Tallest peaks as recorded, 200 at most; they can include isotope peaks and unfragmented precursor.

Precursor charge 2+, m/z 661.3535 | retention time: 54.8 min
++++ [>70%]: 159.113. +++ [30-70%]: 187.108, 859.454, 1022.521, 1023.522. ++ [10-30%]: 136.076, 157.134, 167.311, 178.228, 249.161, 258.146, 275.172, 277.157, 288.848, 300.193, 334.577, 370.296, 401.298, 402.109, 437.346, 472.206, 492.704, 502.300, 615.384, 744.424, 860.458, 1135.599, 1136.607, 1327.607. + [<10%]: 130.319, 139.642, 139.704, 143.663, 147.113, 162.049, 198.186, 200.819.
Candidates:
* SVLYDEINIQK | confident, 99%
PTMs: none
Theoretical neutral mass: 1320.6925 Da
Mass error: -0.1 ppm
Intensity explained: 73%
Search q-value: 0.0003
Observed mass: 1320.692 Da
Stretches of unproven order: S1-V2, N8-I9
Marked peaks: y1 = 147.113, y2 = 275.172, y4 = 502.300, y5 = 615.384, y6 = 744.424, y7 = 859.454, y8 = 1022.521, y9 = 1135.599, b2 = 187.108, b3 = 300.193, y2-NH3 = 258.146, a2 = 159.113, internal-LY-CO = 249.161, internal-LY = 277.157, internal-DEIN = 472.206, immonium Y = 136.076, y7 isotope = 860.458, y8 isotope = 1023.522, y9 isotope = 1136.607

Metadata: The sample was prepared from Plasmodium berghei ANKA. Sample details: strain: ANKA. The protein sample was treated with trypsin for digestion. The data come from Orbitrap Fusion Lumos.